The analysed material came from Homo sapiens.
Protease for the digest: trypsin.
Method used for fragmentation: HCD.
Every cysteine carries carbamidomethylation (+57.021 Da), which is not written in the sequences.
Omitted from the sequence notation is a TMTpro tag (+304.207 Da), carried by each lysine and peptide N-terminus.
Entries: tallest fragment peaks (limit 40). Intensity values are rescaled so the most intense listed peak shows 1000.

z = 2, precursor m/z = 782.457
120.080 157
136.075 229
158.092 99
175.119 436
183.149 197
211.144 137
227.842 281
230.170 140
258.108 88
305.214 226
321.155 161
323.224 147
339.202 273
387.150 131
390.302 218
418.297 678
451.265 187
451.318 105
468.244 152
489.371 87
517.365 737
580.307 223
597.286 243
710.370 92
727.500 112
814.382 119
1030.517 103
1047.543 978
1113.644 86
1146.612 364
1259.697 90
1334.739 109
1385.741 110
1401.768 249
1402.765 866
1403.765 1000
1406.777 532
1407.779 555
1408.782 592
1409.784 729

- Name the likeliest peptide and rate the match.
  1) LVPLQEEIYR (prob. 99%)

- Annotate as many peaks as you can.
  [(175.119, "y1"), (451.265, "y3"), (580.307, "y4"), (1047.543, "y8"), (1146.612, "y9"), (418.297, "b1"), (517.365, "b2"), (727.500, "b4"), (1113.644, "b7"), (158.092, "y1-NH3"), (321.155, "y2-NH3"), (1030.517, "y8-NH3"), (390.302, "a1"), (489.371, "a2"), (339.202, "int PLQ"), (387.150, "int QEE"), (468.244, "int PLQE"), (597.286, "int PLQEE"), (710.370, "int PLQEEI"), (136.075, "imm Y"), (305.214, "cleaved tag")]

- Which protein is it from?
  DNA excision repair protein ERCC-6-like (ERCC6L, Q2NKX8), residues 373 to 382.

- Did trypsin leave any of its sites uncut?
  No.

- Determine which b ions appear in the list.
  b1, b2, b4 and b7.

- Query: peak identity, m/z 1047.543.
  What appears at m/z 1047.543 is y8, namely the last 8 residues (PLQEEIYR), charge 1+.